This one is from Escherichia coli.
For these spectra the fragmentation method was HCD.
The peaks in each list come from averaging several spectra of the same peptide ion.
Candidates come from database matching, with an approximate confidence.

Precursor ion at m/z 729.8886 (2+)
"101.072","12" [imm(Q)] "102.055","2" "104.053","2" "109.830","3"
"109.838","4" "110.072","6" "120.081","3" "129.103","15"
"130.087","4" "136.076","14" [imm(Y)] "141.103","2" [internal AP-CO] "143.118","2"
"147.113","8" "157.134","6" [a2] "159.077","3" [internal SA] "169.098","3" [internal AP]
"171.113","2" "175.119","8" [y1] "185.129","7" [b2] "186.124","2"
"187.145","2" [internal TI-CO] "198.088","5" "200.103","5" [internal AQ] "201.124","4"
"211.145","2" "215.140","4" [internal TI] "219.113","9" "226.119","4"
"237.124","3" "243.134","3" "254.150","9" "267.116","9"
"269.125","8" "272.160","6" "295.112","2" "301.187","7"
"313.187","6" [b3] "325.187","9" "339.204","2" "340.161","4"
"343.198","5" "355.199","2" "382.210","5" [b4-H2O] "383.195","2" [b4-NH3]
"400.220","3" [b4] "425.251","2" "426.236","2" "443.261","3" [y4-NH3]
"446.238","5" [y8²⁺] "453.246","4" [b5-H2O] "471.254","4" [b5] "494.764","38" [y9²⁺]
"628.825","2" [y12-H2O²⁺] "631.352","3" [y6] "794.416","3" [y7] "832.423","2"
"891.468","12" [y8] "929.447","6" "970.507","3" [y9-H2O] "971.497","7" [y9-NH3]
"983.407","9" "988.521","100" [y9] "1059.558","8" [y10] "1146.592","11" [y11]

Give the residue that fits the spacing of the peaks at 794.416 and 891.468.
The step is 97.052; proline (P) has residue mass 97.053 and matches it.

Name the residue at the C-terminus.
Arginine [R].

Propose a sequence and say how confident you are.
{"LAQSAPPYGNTIAR": "99%"}

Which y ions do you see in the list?
y1, y6, y7, y8, y9, y10 and y11.

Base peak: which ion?
mz=988.521; ion=y9; description=the last 9 residues (PPYGNTIAR), charge 1+

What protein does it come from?
Adenine deaminase (ade, P31441), residues 377 to 390.